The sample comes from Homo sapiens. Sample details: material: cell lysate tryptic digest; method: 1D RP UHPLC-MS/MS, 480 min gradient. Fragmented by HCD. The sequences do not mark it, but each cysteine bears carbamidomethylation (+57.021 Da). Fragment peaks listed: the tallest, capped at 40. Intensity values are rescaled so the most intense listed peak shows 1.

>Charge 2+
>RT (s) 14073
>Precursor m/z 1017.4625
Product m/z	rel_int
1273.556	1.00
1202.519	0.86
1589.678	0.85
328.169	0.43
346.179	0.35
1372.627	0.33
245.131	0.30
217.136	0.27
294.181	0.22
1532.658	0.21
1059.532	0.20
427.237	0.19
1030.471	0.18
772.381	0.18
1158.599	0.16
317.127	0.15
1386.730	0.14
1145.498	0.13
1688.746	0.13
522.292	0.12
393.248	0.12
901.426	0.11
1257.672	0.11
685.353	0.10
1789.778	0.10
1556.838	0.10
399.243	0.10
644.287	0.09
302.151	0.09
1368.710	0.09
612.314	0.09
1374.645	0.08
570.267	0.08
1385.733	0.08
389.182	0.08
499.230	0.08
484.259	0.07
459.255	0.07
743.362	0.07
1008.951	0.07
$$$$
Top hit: IMTVGCVAGDEESYEVFK
Reliability: 0.99
Runners-up: -
Chemical formula: C88H136N20O31S2
Error: -0.9 ppm
Bond coverage: 15 of 17
Order taken from the database: I1-M2, F17-K18
Assigned peaks: a(2) 217.136; b(2) 245.131; y(2) 294.181; internal VGC 317.127; b(3)-H2O 328.169; b(3) 346.179; internal MTVG 389.182; y(3) 393.248; b(4)-H2O 427.237; b(5)-H2O 484.259; y(4) 522.292; b(6)-H2O 644.287; y(5) 685.353; b(7)-H2O 743.362; y(6) 772.381; y(7) 901.426; precursor-NH3^2 1008.951; y(8) 1030.471; y(9) 1145.498; y(10) 1202.519; y(11) 1273.556; y(12) 1372.627; y(13) 1532.658; y(14) 1589.678; y(15) 1688.746; y(16) 1789.778